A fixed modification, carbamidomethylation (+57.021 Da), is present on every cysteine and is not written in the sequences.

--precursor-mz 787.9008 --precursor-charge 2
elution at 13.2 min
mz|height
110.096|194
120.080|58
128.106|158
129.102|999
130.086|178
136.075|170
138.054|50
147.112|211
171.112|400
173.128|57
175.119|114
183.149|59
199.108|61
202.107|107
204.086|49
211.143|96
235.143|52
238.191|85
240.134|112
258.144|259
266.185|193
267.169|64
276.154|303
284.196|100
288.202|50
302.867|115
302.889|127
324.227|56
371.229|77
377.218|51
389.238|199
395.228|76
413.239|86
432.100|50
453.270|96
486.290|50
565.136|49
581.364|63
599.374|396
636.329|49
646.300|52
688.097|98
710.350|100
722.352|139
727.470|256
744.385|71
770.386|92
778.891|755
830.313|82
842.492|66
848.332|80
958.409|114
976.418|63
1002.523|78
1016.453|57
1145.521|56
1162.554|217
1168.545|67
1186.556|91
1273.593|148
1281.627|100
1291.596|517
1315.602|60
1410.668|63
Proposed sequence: (+42.01)-LKECCDKPLLEK (0.95)
Modifications: acetylation on the N-terminus | Chemical formula: C67H115N17O22S2 | Theoretical neutral mass: 1573.7844 Da | Mass error: +1.7 ppm | Explained intensity: 72% | Bond coverage: 10 of 11 | Organism: Bos taurus | Measured neutral mass: 1573.787 Da | Residues the ladder does not order: P8-L9
Fragment ions:
129.10 y1-H2O
778.89 precursor-H2O(2+)
1291.60 y10
599.37 y5
276.15 y2
258.14 y2-H2O
727.47 y6
1162.55 y9
147.11 y1
389.24 y3
266.19 b2-H2O
130.09 y1-NH3
128.11 a1
1273.59 y10-H2O
958.41 b7-H2O
284.20 b2
1281.63 b10-H2O
710.35 y11(2+)
453.27 internal PLLE
211.14 internal PL
1186.56 b9
413.24 b3
830.31 b6-H2O
848.33 b6
1002.52 y8
371.23 y3-H2O
395.23 b3-H2O
1168.55 b9-H2O
842.49 y7
267.17 b2-NH3
976.42 b7
1410.67 b11-H2O
581.36 y5-H2O
183.15 internal PL-CO
324.23 internal PLL
1145.52 y9-NH3
646.30 y10(2+)
565.14 internal ECCD

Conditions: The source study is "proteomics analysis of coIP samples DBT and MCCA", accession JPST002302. Source species: Mus musculus. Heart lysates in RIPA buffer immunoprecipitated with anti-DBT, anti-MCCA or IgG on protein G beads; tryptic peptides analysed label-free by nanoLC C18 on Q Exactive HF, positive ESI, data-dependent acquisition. Sample conditions: treatment: anti-DBT antibody pull-down. Protease used: trypsin. Fragmentation was done with HCD.